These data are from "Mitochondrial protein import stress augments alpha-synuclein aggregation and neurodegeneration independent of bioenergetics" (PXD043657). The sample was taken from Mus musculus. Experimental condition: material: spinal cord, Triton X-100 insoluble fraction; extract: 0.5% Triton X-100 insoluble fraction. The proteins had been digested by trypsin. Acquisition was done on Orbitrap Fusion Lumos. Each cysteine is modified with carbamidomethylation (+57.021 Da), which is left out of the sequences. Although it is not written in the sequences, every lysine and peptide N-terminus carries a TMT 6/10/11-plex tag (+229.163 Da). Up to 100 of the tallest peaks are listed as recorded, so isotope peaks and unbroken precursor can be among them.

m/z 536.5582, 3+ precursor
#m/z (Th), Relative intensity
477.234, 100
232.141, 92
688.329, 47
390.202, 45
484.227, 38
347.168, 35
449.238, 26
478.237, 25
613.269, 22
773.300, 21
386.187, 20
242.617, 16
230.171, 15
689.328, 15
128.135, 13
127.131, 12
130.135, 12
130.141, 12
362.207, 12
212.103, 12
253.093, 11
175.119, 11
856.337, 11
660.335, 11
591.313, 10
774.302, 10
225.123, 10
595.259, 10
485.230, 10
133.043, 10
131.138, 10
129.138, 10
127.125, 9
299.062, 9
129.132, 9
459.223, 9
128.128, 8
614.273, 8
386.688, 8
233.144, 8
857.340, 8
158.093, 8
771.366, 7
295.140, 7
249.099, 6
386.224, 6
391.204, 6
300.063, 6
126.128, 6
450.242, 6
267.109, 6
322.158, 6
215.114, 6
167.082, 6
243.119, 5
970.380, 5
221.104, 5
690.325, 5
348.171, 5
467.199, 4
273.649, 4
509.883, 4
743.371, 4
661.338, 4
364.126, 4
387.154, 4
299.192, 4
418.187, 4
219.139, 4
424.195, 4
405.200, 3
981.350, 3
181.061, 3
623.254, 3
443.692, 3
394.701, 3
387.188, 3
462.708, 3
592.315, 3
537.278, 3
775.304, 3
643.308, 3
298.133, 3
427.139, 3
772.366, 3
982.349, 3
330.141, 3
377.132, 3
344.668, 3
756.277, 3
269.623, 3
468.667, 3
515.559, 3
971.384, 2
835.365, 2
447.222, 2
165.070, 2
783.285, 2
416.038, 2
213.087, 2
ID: CSPNM[Oxidation]CEHDGR, high
Bonds covered: 9 of 10
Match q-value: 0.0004
Protein: Contactin-associated protein 1 (Cntnap1, O54991)
Residues: 545-555
Protein's organism: Mus musculus
Fragment matches:
| m/z | ion |
|---|---|
| 477.23 | b2 |
| 232.14 | y2 |
| 688.33 | b4 |
| 390.20 | b1 |
| 484.23 | y4 |
| 347.17 | y3 |
| 449.24 | a2 |
| 478.24 | b2 iso1 |
| 613.27 | y5 |
| 773.30 | y6 |
| 242.62 | y4^2 |
| 230.17 | whole tag |
| 689.33 | b4 iso1 |
| 128.14 | reporter ion |
| 127.13 | reporter ion |
| 130.14 | reporter ion |
| 130.14 | reporter ion |
| 362.21 | a1 |
| 212.10 | PN internal |
| 253.09 | HD internal |
| 175.12 | y1 |
| 856.34 | y7-64 |
| 660.34 | a4 |
| 774.30 | y6 iso1 |
| 595.26 | y5-18 |
| 485.23 | y4 iso1 |
| 133.04 | imm C(cam) |
| 131.14 | reporter ion |
| 129.14 | reporter ion |
| 127.13 | reporter ion |
| 129.13 | reporter ion |
| 459.22 | b2-18 |
| 128.13 | reporter ion |
| 614.27 | y5 iso1 |
| 233.14 | y2 iso1 |
| 857.34 | y7-64 iso1 |
| 158.09 | y1-17 |
| 771.37 | b5-64 |
| 249.10 | EH-18 internal |
| 391.20 | b1 iso1 |
| 126.13 | reporter ion |
| 450.24 | a2 iso1 |
| 267.11 | EH internal |
| 215.11 | y2-17 |
| 243.12 | y4^2 iso1 |
| 970.38 | y8-64 |
| 348.17 | y3 iso1 |
| 467.20 | y4-17 |
| 661.34 | a4 iso1 |
| 387.15 | y6^2 |
| 775.30 | y6 iso2 |
| 298.13 | y5-18^2 |
| 427.14 | CEH internal |
| 772.37 | b5-64 iso1 |
| 330.14 | y3-17 |
| 756.28 | y6-17 |
| 971.38 | y8-64 iso1 |
| 835.37 | b5 |